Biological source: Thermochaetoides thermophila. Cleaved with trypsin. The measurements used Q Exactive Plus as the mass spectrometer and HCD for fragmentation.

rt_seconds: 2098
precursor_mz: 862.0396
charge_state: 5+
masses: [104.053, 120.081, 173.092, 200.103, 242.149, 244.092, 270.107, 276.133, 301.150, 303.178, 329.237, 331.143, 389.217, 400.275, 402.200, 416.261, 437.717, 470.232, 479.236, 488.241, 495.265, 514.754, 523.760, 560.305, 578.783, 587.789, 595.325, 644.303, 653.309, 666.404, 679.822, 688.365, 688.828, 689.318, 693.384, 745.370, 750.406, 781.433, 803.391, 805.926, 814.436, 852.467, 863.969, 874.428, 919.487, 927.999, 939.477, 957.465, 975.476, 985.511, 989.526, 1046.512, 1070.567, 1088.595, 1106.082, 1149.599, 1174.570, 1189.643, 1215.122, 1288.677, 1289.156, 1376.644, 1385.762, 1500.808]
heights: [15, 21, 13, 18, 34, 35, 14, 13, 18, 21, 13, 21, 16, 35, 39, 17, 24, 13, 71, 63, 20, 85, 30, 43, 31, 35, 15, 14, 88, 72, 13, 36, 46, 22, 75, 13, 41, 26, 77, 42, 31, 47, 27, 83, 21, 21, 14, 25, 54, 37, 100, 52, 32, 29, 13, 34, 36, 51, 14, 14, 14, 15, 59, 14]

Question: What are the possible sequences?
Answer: [TMT6plex]-VAC[Carbamidomethyl]QDATAQMAILQFMSAGLDQVQNPVTVHADHLIAGR (0.99)

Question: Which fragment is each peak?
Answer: {"303.178": "y_3", "416.261": "y_4", "666.404": "y_6", "781.433": "y_7", "852.467": "y_8", "989.526": "y_9", "495.265": "y_9^2", "1088.595": "y_10", "1189.643": "y_11", "595.325": "y_11^2", "1385.762": "y_13", "693.384": "y_13^2", "750.406": "y_14^2", "814.436": "y_15^2", "863.969": "y_16^2", "927.999": "y_17^2", "985.511": "y_18^2", "1070.567": "y_20^2", "1106.082": "y_21^2", "1149.599": "y_22^2", "1215.122": "y_23^2", "329.237": "b_1", "400.275": "b_2", "560.305": "b_3", "688.365": "b_4", "803.391": "b_5", "874.428": "b_6", "975.476": "b_7", "1046.512": "b_8", "1174.570": "b_9", "1376.644": "b_11", "805.926": "y_15-17^2", "919.487": "y_17-17^2", "957.465": "b_7-18", "173.092": "int AT", "200.103": "int AQ", "242.149": "int LQ", "244.092": "int QD", "276.133": "int QF", "301.150": "int TAQ", "331.143": "int AQM", "389.217": "int LQF", "470.232": "int QVQN", "104.053": "M immonium", "120.081": "F immonium"}